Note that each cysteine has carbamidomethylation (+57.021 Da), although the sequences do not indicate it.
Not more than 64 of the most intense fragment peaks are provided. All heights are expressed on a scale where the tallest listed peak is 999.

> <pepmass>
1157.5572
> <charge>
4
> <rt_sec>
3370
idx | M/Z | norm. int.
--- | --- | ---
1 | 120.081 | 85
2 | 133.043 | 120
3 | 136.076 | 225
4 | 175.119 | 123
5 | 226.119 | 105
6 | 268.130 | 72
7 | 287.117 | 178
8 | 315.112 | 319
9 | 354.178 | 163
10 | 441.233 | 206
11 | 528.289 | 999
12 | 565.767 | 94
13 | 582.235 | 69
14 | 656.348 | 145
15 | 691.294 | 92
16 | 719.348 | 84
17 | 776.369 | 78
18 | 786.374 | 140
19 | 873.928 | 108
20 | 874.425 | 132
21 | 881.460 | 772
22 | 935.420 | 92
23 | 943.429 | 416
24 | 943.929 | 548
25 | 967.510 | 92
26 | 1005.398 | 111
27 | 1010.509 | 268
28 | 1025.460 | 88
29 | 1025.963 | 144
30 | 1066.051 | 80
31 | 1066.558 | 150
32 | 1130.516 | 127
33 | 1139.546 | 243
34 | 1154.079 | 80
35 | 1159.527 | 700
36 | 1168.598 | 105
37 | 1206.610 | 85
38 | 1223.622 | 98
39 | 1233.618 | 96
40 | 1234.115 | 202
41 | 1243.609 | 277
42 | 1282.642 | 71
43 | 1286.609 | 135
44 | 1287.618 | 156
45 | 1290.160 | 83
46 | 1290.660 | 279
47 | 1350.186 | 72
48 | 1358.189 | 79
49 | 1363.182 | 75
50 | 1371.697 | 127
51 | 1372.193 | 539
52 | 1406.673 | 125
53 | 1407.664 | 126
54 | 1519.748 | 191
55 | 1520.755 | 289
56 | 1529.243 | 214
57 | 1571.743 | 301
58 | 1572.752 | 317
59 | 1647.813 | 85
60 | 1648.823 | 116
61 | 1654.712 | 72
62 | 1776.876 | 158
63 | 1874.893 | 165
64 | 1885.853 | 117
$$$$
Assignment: RPSYTNGPQEIYIQQGKGIFGMIYPGCPSTFEEPQQPQQR
ID confidence: 0.90
Could also be: n/a
Modifications: only the fixed ones; Monoisotopic mass: 4626.2060 Da; Cleavages seen: 19 of 39; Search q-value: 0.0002
What each peak is: 528.289 = y_4; 881.460 = y_7; 943.929 = y_16++ iso1; 943.429 = y_16++; 315.112 = int PGC; 1572.752 = y_13 iso1; 1571.743 = y_13; 1520.755 = b_13 iso1; 1243.609 = b_11; 1010.509 = y_8; 1139.546 = y_9; 136.076 = Imm-Y; 441.233 = y_7++; 1234.115 = b_22++ iso1; 1519.748 = b_13; 354.178 = int PQQ; 1287.618 = y_10 iso1; 1066.558 = b_19++ iso1; 656.348 = y_5; 786.374 = y_13++; 1286.609 = y_10; 1130.516 = b_10; 1371.697 = b_24++; 1406.673 = b_12; 175.119 = y_1; 133.043 = Imm-C(cam); 1885.853 = y_16; 1648.823 = b_14 iso1; 226.119 = int PQ; 1233.618 = b_22++; 565.767 = b_10++; 691.294 = int PSTFEE; 1647.813 = b_14; 120.081 = Imm-F; 719.348 = b_6; 1290.160 = b_23++; 1066.051 = b_19++; 776.369 = b_7; 1363.182 = b_24-NH3++

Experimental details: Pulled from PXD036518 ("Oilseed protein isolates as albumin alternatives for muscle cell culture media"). Alkaline extraction (pH 12.5), acid precipitation (pH 4.5), resolubilization at pH 7.2, 3 kDa ultrafiltration; DTT/IAA, S-trap trypsin digestion; nanoLC C18 100-min gradient, Orbitrap Exploris 480 DDA. The sample: organism: Glycine max; material: soybean protein isolate; extract: alkaline extraction, acid precipitation, soluble at pH 7.2, ultrafiltration 3 kDa. Proteins were cut into peptides with trypsin. Instrument and fragmentation method: Orbitrap Exploris 480, HCD.